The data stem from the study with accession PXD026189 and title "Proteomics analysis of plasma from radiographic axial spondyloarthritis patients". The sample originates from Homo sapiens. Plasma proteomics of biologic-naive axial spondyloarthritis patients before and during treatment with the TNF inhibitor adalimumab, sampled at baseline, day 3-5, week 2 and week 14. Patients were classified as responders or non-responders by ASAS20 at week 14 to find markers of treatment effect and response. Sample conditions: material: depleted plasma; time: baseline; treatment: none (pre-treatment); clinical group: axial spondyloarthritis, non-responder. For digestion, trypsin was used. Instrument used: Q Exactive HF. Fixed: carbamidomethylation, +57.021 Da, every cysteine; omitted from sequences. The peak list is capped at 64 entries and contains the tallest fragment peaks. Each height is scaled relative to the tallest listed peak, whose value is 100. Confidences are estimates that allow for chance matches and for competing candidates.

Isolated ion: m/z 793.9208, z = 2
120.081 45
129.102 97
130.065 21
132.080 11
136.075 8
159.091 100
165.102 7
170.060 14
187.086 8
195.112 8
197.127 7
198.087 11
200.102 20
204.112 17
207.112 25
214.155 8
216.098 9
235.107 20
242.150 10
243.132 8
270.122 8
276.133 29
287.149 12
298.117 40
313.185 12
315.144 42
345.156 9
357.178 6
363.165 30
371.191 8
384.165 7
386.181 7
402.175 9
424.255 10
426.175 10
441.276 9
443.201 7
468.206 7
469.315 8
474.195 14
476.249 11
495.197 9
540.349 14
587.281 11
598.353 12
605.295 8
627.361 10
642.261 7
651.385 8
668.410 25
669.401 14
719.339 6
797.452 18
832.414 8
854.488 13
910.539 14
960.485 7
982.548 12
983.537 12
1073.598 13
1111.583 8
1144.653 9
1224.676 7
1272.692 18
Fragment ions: no assignments
Leading candidate: no peptide assigned
Measured neutral mass: 1585.827 Da